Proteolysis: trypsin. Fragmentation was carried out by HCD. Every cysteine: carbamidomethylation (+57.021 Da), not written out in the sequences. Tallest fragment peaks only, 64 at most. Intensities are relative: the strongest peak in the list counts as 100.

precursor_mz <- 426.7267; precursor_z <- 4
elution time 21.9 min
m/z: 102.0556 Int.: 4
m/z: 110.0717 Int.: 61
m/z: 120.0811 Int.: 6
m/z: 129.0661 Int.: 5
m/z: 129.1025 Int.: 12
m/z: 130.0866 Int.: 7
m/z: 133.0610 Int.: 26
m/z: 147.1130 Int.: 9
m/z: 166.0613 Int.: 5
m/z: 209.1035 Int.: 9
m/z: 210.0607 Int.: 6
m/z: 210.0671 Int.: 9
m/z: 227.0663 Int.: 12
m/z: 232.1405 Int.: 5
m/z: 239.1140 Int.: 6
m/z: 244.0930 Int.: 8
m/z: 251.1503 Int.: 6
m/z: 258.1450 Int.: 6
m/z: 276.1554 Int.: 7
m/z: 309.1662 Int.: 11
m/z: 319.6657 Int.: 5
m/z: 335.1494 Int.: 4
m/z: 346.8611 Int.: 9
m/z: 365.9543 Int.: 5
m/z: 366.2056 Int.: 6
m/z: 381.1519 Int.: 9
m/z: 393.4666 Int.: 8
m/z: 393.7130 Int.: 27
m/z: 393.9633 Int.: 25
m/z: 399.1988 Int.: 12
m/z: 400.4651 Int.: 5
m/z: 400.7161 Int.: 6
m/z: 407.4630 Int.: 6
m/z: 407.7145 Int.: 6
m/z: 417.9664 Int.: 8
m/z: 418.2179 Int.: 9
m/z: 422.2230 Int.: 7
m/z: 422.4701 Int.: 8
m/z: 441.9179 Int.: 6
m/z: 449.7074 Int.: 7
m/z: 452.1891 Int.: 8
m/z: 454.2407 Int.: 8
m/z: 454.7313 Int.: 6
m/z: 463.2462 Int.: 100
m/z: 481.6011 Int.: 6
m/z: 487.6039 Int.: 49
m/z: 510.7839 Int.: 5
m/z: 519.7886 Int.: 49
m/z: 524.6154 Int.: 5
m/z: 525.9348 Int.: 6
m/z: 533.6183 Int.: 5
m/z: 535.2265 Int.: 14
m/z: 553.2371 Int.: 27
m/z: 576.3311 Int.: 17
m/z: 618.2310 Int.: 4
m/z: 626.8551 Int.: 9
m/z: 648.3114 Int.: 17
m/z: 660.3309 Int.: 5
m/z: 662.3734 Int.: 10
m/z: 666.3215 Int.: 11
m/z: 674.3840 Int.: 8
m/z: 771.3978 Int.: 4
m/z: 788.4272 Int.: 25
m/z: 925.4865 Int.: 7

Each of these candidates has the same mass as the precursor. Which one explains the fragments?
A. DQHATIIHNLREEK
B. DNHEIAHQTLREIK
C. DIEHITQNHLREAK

Pick A, DQHATIIHNLREEK. Matched b and y ions: 19 for A, 1 for B and 2 for C.

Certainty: confident
Interpreted peaks: 147.1130 y1; 276.1554 y2; 674.3840 y5; 788.4272 y6; 925.4865 y7; 463.2462 y7++; 309.1662 y7+++; 519.7886 y8++; 346.8611 y8+++; 576.3311 y9++; 626.8551 y10++; 662.3734 y11++; 441.9179 y11+++; 487.6039 y12+++; 365.9543 y12++++; 244.0930 b2; 381.1519 b3; 452.1891 b4; 553.2371 b5; 666.3215 b6; 129.1025 y1-H2O; 130.0866 y1-NH3; 258.1450 y2-H2O; 771.3978 y6-NH3; 454.2407 y7-H2O++; 454.7313 y7-NH3++; 510.7839 y8-H2O++; 227.0663 b2-NH3; 535.2265 b5-H2O; 648.3114 b6-H2O; 422.2230 prec-H2O++++; 422.4701 prec-NH3++++; 209.1035 internal HA; 251.1503 internal IH; 102.0556 imm(E); 110.0717 imm(H); 366.2056 y12++++ 13C